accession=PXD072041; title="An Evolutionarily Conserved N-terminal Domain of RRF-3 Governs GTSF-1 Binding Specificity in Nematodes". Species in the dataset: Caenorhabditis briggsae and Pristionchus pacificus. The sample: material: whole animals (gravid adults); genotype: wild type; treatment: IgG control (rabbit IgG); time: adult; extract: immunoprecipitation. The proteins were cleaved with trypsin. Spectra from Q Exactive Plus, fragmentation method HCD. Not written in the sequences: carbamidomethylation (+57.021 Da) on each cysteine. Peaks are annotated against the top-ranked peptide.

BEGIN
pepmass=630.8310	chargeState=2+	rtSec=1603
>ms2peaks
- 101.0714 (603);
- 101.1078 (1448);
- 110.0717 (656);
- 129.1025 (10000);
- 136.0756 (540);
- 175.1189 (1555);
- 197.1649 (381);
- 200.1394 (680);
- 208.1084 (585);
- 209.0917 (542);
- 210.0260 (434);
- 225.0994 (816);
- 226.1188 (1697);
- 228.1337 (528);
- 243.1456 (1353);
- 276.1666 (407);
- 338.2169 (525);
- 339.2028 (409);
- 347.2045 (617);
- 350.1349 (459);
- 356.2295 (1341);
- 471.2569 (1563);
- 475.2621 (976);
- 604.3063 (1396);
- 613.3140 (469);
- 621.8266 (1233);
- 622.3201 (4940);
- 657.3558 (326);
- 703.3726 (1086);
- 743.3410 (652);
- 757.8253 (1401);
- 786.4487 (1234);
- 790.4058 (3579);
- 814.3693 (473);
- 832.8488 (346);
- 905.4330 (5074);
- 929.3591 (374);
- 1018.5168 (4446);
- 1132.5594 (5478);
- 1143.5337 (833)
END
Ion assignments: 175.1189 = y_1, 276.1666 = y_2, 347.2045 = y_3, 475.2621 = y_4, 604.3063 = y_5, 703.3726 = y_6, 790.4058 = y_7, 905.4330 = y_8, 1018.5168 = y_9, 1132.5594 = y_10, 243.1456 = b_2, 356.2295 = b_3, 471.2569 = b_4, 657.3558 = b_6, 226.1188 = b_2-NH3, 338.2169 = b_3-H2O, 339.2028 = b_3-NH3, 101.1078 = a_1, 621.8266 = parent-H2O++, 622.3201 = parent-NH3++, 200.1394 = int. NI-CO, 228.1337 = int. NI, 101.0714 = imm(Q)
Leading candidate: KNIDSVEQATR
Certainty: confident
Alternative assignments: none found
Modified residues: none
Theoretical neutral mass: 1259.6470 Da
Error: +0.4 ppm
Matched intensity: 67%
Bond coverage: 10 of 10
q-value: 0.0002
Neutral mass: 1259.647 Da